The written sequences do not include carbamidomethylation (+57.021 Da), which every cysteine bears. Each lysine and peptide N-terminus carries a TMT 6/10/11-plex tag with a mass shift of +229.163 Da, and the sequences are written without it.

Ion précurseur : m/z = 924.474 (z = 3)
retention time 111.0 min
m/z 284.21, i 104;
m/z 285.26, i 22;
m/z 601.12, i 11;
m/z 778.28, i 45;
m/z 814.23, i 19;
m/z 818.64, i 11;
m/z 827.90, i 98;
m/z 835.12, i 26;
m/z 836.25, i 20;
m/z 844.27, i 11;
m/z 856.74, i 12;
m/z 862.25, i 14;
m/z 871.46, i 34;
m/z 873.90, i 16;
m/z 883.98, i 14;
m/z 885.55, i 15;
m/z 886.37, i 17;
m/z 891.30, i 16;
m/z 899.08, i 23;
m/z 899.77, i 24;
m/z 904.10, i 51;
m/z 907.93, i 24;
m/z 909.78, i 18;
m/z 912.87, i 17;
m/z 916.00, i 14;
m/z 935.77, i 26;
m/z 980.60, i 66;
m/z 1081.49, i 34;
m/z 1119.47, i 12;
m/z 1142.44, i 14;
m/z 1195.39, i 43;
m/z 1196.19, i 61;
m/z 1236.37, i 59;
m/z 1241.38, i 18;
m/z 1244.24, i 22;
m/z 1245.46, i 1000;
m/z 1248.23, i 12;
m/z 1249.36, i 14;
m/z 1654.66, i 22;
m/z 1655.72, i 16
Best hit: GSTPEAAAQVVQWVSFADSDIVPPA
Posterior probability: 60%
Other possibilities: anything else, probability 40%
Measured neutral mass: 2770.400 Da
Fragment matches: 284.21 y3 | 778.28 b13(2+) | 827.90 b14(2+) | 935.77 b16-18(2+) | 1081.49 b19(2+) | 1195.39 b21(2+)

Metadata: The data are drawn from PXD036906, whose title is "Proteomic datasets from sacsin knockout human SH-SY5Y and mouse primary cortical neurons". Sample source (organism): Mus musculus. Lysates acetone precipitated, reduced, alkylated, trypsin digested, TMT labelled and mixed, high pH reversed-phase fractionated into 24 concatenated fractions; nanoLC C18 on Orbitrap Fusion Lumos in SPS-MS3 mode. Digest: trypsin. Fragmentation type: CID. Fragments were measured at unit resolution, so match them within 0.5 m/z.